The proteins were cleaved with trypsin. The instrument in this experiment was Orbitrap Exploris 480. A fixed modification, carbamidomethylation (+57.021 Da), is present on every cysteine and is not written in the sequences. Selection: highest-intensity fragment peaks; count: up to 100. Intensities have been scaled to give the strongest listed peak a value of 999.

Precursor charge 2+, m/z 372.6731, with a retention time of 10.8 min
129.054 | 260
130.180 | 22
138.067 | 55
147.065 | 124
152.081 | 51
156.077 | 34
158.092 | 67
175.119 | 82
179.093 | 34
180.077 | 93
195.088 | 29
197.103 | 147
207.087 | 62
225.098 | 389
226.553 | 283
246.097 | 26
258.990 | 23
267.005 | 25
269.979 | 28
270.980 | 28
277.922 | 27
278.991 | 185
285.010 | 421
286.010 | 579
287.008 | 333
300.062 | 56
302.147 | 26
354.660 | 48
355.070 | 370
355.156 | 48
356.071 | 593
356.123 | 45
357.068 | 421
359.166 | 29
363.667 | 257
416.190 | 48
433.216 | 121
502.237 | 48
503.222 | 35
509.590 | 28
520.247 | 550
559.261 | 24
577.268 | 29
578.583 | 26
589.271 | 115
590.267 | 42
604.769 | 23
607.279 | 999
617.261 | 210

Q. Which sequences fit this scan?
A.
* HSSGGGSR, probability 99%

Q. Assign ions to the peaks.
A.
y(7)+: 607.28
y(6)+: 520.25
b(2)+: 225.10
precursor-H2O++: 363.67
a(2)+: 197.10
y(5)+: 433.22
y(7)-H2O+: 589.27
y(1)+: 175.12
y(1)-NH3+: 158.09
b(2)-H2O+: 207.09
y(5)-NH3+: 416.19
y(6)-H2O+: 502.24
y(6)-NH3+: 503.22
y(4)-NH3+: 359.17
y(3)-NH3+: 302.15

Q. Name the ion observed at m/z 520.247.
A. At m/z 520.247 the ion is y(6)+, which denotes the last 6 residues (SGGGSR), charge 1+.

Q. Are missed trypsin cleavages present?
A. Zero.

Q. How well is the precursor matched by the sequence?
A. +0.8 ppm, based on a calculated m/z of 372.6728.

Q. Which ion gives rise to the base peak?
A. Identity of m/z 607.279: y(7)+ - the last 7 residues (SSGGGSR), charge 1+.